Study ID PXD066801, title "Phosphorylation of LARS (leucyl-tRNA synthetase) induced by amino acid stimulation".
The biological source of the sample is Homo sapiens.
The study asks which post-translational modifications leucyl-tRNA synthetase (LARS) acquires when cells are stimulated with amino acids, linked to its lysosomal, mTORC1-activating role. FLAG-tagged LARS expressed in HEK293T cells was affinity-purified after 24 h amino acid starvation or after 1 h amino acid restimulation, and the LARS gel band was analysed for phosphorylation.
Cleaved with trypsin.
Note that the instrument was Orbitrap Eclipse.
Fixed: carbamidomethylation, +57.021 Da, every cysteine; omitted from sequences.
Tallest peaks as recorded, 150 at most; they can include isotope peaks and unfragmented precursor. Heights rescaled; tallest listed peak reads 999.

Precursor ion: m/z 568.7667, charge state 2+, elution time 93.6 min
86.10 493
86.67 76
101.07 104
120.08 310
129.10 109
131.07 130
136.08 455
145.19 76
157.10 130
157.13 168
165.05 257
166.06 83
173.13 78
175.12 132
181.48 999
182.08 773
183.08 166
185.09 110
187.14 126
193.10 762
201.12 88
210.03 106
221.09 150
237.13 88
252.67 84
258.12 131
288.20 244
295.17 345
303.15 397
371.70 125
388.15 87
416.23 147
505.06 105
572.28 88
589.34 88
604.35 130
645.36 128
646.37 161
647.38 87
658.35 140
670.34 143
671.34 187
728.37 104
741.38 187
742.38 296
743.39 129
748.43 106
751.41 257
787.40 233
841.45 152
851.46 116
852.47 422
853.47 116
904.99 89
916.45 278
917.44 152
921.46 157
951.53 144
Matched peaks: y2 +HF (303.15) | y3 +I (416.23) | y5 +EI (658.35) | y6 +E (787.40) | y7 +E (916.45) | b2 +GY (221.09) | a2 (193.10) | imm. L/I (86.10) | imm. F (120.08) | imm. Y (136.08)
Ranking:
  GYEEEIIHF 99%
Elemental formula: C53H73N11O17 | Calculated monoisotopic mass: 1135.5186 Da | Error: +0.2 ppm | Explained intensity: 29% | Protein's organism: Homo sapiens | Measured neutral mass: 1135.519 Da